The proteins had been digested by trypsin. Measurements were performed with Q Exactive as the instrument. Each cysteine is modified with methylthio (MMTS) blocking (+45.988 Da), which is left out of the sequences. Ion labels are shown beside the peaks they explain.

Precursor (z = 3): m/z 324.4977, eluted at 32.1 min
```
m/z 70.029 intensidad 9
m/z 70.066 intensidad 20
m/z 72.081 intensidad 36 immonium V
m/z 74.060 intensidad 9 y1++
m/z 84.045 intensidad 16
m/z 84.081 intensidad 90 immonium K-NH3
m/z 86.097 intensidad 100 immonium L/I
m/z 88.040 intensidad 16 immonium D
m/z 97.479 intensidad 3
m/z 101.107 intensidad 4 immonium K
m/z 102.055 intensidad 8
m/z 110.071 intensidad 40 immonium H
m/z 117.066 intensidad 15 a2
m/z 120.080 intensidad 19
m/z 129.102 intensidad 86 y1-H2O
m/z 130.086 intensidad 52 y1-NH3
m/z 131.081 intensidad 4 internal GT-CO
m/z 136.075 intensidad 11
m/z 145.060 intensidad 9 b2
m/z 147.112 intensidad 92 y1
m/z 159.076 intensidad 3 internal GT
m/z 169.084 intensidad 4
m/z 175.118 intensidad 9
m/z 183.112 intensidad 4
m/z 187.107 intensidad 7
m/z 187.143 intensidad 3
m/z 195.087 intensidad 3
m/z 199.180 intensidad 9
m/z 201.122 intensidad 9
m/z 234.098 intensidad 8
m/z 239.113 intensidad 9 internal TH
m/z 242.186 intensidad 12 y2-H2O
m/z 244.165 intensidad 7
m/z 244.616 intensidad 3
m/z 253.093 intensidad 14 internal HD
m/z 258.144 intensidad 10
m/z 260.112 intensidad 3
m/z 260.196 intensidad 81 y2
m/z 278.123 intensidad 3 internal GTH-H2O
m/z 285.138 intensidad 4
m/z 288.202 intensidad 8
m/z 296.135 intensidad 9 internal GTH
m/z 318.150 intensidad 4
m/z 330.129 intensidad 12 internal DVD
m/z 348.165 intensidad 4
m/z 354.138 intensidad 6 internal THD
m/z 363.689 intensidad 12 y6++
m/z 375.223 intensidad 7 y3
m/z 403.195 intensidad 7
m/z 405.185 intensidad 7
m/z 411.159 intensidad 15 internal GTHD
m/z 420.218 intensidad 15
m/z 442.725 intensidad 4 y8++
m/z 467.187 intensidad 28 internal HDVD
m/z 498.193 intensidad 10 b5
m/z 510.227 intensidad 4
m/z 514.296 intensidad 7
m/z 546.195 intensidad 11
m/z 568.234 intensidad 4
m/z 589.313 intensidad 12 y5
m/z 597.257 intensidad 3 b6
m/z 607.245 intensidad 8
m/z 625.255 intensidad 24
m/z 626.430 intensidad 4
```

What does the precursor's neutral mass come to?
970.471 Da, from (m/z − 1.00728) × 3.

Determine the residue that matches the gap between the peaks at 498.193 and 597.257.
Gap 99.064: valine (V), residue mass 99.068.

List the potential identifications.
SGTHDVDLK 0.99